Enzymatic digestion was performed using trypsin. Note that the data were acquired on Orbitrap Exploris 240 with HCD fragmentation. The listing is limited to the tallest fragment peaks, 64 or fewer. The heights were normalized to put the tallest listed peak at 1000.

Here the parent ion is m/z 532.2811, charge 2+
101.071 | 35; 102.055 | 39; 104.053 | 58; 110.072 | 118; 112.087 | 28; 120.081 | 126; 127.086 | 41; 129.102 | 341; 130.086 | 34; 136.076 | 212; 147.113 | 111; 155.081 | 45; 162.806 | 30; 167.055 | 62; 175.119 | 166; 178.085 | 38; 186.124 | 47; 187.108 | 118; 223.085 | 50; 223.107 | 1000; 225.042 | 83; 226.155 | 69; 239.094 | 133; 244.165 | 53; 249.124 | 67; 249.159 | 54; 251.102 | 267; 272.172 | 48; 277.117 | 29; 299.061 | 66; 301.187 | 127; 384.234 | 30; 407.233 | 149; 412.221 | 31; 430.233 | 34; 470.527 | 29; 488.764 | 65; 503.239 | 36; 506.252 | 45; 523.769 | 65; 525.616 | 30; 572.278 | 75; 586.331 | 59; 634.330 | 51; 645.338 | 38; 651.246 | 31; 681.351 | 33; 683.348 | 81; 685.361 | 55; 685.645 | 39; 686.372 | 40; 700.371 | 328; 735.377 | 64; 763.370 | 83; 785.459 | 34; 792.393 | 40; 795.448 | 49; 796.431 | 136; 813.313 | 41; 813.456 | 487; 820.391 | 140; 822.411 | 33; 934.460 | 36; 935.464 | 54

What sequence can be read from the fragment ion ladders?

With a charge of 2+, the precursor at m/z 532.2811 amounts to 1062.548 Da as a neutral molecule.

y ladder (C-terminus first), start = water + proton (19.018):
y1 147.113: +128.095 = K
y2 244.165: +97.052 = P
y3 301.187: +57.022 = G
y4 430.233: +129.046 = E
y5 586.331: +156.098 = R
y6 700.371: +114.040 = N
y7 813.456: +113.085 = L/I
Mass difference, last y ion to MH+: 250.10 = a gap that may be S + Y (this step gives no order)

b series | from N-terminus | start H+ (1.007):
b2 251.102: +250.095 = a gap that may be S + Y (this step gives no order)
b? 634.330: +383.228 = a stretch of undetermined residues
b? 763.370: +129.040 = E
b? 820.391: +57.021 = G
Delta mass, final b ion to full peptide (MH+ minus water): 225.15 = a gap that may be K + P (this step gives no order)

From these steps alone: (250.095 Da)LNREGPK. Each L may be isoleucine.

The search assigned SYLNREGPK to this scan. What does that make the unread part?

- SY: calculated 250.095, observed 250.095
Calculated mass 1062.546 Da; observed 1062.548 Da.

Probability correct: 99%
Matched peaks: {"imm(E)": 102.06, "imm(R-NH3)": 112.09, "int. GP-CO": 127.09, "y1-H2O+": 129.10, "y1-NH3+": 130.09, "imm(Y)": 136.08, "y1+": 147.11, "int. GP": 155.08, "a2+": 223.11, "y2-H2O+": 226.16, "y2+": 244.17, "b2+": 251.10, "y3+": 301.19, "int. LNR": 384.23, "y7++": 407.23, "y4-H2O+": 412.22, "y4+": 430.23, "y8++": 488.76, "p-NH3++": 523.77, "y5+": 586.33, "b5+": 634.33, "y6-NH3+": 683.35, "y6+": 700.37, "a6+": 735.38, "b6+": 763.37, "y7-H2O+": 795.45, "y7-NH3+": 796.43, "y7+": 813.46, "b7+": 820.39}